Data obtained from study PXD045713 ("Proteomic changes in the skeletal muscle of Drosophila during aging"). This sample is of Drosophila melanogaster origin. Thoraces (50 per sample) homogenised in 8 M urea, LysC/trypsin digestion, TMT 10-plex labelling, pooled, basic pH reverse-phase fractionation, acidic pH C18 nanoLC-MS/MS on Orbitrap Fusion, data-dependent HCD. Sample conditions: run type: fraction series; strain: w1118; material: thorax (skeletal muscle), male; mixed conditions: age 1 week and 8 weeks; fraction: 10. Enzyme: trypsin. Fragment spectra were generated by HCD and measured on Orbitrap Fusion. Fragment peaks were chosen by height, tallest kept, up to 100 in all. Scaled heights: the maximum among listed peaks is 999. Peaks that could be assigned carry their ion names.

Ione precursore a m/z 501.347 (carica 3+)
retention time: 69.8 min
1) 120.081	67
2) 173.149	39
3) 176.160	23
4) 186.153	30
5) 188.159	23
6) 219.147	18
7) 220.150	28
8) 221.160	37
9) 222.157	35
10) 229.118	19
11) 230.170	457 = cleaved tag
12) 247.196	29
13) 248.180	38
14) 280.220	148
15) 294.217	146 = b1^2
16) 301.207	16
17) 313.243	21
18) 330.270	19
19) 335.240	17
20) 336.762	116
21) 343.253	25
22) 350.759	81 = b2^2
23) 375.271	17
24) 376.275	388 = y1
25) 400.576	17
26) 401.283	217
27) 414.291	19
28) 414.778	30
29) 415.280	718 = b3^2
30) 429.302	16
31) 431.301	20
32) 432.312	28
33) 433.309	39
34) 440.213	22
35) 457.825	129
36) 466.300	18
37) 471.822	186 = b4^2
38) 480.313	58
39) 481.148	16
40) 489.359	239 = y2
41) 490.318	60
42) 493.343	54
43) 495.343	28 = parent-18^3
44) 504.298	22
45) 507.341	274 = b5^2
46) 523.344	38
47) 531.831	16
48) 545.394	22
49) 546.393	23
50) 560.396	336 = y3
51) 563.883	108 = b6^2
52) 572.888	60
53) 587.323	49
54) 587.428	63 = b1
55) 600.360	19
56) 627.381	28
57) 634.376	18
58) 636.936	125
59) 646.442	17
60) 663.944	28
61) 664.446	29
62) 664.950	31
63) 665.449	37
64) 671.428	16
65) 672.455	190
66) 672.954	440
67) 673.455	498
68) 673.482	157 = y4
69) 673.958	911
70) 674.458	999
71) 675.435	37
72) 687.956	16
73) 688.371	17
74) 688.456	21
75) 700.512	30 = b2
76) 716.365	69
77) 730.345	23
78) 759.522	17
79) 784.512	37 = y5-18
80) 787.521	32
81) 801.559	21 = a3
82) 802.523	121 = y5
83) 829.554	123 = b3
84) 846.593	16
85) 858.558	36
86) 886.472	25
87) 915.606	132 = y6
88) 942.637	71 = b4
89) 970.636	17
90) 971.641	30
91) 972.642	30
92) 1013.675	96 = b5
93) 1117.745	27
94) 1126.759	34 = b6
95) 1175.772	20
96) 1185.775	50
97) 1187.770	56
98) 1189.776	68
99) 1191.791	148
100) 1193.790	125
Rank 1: (+229.16)-K(+229.16)IELAIK(+229.16)
Confidence: fair
Neutral mass: 1501.019 Da